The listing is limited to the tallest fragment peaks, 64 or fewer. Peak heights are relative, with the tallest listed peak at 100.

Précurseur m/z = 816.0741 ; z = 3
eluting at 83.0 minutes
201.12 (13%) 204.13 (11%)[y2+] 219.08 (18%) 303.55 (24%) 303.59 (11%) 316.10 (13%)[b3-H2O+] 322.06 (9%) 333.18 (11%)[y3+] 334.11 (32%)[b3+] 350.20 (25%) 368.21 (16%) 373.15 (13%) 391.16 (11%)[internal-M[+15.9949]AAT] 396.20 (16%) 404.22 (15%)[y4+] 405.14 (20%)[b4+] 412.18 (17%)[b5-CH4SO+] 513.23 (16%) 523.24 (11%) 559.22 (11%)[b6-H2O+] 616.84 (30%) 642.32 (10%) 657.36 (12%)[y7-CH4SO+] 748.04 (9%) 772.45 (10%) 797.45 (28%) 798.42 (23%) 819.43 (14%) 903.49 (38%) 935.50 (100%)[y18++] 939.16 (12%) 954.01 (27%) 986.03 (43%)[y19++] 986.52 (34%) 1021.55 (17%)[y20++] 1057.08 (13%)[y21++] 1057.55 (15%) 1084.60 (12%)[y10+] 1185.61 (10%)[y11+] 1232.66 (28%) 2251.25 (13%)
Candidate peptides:
1) GEM[+15.9949]AATPAGFAQLTHLLM[+15.9949]GLAEGK (0.90)
Matched intensity: 43%
Backbone bonds with an ion: 9 of 23
Source protein: Protein deacetylase HDAC6 (HDAC6, A0A3Q1MFK1)
Position in protein: 444-467
Species: Bos taurus

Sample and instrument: Source organism: Bos taurus. Sample conditions: strain: German Holstein; material: kidney cortex and medulla; medium: total mixed ration, 15% crude protein. Cleavage enzyme: trypsin. The instrument used was Q Exactive HF.